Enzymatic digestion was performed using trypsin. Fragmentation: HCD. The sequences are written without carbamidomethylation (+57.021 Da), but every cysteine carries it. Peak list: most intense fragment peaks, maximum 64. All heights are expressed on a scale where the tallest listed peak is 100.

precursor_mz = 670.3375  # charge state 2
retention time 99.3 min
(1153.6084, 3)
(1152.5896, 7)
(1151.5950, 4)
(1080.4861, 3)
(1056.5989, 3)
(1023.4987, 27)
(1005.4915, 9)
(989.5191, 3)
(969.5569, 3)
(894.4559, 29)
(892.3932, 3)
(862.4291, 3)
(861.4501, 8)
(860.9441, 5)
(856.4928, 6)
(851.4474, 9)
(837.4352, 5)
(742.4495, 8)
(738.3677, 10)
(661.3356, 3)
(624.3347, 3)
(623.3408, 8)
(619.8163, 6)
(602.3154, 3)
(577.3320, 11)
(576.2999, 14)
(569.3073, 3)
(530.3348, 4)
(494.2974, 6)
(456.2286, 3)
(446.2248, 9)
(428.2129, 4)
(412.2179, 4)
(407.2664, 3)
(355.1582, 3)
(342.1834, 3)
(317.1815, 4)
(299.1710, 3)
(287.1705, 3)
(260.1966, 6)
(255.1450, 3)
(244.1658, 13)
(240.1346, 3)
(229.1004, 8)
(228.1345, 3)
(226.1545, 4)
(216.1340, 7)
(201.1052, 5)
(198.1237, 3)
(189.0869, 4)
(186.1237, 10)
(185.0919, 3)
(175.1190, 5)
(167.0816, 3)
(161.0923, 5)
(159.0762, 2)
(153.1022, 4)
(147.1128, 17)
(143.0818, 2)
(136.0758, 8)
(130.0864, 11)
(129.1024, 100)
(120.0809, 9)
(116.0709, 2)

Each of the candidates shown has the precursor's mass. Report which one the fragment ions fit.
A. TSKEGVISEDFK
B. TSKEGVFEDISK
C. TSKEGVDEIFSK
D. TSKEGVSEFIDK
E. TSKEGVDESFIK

E, that is, TSKEGVDESFIK. The b and y ions that match come to 12 for A, 12 for B, 14 for C, 12 for D and 17 for E.

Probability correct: 0.99
What each peak is:
| m/z | ion |
|---|---|
| 147.1128 | y1 |
| 260.1966 | y2 |
| 407.2664 | y3 |
| 494.2974 | y4 |
| 623.3408 | y5 |
| 738.3677 | y6 |
| 837.4352 | y7 |
| 894.4559 | y8 |
| 1023.4987 | y9 |
| 1151.5950 | y10 |
| 576.2999 | y10 2+ |
| 619.8163 | y11 2+ |
| 189.0869 | b2 |
| 317.1815 | b3 |
| 446.2248 | b4 |
| 602.3154 | b6 |
| 1080.4861 | b10 |
| 129.1024 | y1-H2O |
| 130.0864 | y1-NH3 |
| 1005.4915 | y9-H2O |
| 299.1710 | b3-H2O |
| 428.2129 | b4-H2O |
| 161.0923 | a2 |
| 661.3356 | parent-H2O 2+ |
| 198.1237 | int SK-H2O |
| 216.1340 | int SK |
| 120.0809 | imm(F) |